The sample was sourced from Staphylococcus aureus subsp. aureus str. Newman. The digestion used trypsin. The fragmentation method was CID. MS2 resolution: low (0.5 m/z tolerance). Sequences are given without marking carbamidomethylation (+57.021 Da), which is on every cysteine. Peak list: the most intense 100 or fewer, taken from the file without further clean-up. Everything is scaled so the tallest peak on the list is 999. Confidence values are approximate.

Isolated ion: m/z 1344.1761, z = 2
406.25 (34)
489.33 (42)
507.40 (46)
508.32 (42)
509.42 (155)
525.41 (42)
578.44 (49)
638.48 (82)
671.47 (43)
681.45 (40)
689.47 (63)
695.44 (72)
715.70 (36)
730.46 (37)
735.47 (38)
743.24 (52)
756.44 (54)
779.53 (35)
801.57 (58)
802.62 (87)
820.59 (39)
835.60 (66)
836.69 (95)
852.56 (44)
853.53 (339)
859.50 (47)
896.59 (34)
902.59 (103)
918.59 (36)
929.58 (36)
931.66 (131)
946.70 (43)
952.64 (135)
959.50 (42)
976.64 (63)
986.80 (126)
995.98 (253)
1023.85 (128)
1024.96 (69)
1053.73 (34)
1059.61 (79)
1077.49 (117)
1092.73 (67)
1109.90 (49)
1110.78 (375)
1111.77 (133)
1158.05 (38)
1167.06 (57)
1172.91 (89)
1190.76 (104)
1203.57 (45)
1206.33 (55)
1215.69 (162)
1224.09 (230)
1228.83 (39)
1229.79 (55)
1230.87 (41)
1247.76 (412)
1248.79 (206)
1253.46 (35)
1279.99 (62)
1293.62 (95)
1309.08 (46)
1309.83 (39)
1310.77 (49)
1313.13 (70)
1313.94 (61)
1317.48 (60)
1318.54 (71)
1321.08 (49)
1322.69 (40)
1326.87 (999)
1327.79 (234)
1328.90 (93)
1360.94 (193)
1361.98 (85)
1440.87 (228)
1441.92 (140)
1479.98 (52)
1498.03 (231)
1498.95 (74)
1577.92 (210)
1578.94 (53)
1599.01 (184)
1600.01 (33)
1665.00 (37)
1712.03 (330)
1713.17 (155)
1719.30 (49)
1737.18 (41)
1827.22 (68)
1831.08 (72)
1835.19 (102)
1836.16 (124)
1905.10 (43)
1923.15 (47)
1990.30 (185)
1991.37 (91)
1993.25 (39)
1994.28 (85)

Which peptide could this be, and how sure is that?
LQNLNDYDLTHLHSAVSAGEPLNR[+10.0083] [secure, 99%]

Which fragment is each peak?
509.42 (y4+), 638.48 (y5+ +E), 695.44 (y6+ +G), 853.53 (y8+ +SA), 952.64 (y9+ +V), 1023.85 (y10+ +A), 1110.78 (y11+ +S), 1247.76 (y12+ +H), 1360.94 (y13+ +L), 1498.03 (y14+ +H), 1599.01 (y15+ +T), 1712.03 (y16+ +L), 1827.22 (y17+ +D), 1990.30 (y18+ +Y), 995.98 (y18++), 1224.09 (y22++), 976.64 (b8+), 1190.76 (b10+ +LT), 1327.79 (b11+ +H), 1440.87 (b12+ +L), 1577.92 (b13+ +H), 1665.00 (b14+ +S), 1835.19 (b16+ +AV), 1993.25 (b18+ +SA), 835.60 (y8-H2O+), 1092.73 (y11-H2O+), 1229.79 (y12-H2O+), 1479.98 (y14-H2O+), 986.80 (y18-H2O++), 681.45 (b6-NH3+), 959.50 (b8-NH3+), 1310.77 (b11-NH3+), 1905.10 (b17-NH3+), 1024.96 (y10+ M+1), 1111.77 (y11+ M+1), 1230.87 (y12-H2O+ M+1), 1248.79 (y12+ M+1), 1328.90 (b11+ M+1), 1361.98 (y13+ M+1), 1441.92 (b12+ M+1), 1498.95 (y14+ M+1), 1578.94 (b13+ M+1), 1600.01 (y15+ M+1), 1713.17 (y16+ M+1), 1836.16 (b16+ M+1), 1991.37 (y18+ M+1)

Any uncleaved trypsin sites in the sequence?
No missed cleavages.